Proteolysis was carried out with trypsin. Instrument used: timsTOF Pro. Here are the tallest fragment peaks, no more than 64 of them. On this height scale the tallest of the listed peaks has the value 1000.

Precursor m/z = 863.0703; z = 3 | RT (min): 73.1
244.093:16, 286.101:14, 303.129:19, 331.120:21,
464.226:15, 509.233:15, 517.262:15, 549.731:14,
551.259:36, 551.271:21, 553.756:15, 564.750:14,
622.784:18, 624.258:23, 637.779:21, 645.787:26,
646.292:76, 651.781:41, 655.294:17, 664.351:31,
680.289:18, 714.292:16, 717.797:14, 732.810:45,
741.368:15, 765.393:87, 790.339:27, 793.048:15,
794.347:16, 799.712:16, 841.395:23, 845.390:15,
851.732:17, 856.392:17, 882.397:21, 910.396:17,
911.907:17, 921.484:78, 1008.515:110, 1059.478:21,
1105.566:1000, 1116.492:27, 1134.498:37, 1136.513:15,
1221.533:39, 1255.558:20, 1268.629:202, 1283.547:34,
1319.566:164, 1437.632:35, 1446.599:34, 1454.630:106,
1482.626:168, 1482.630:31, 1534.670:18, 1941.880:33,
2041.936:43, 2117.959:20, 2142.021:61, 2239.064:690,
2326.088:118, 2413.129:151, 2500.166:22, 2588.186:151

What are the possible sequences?
SSSSPVTC[Carbamidomethyl]HATGFYPSGVTISWMK - 0.99

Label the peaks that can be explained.
464.23 (y3), 551.26 (y4), 664.35 (y5), 765.39 (y6), 921.48 (y8), 1008.52 (y9), 1105.57 (y10), 1268.63 (y11), 1941.88 (y17), 2142.02 (y19), 2239.06 (y20), 2326.09 (y21), 2413.13 (y22), 2500.17 (y23), 1319.57 (b13), 1482.63 (b14), 790.34 (b15++), 911.91 (b18++), 244.09 (b3-H2O), 331.12 (b4-H2O), 732.81 (b14-H2O++), 1454.63 (a14)

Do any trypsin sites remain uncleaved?
No.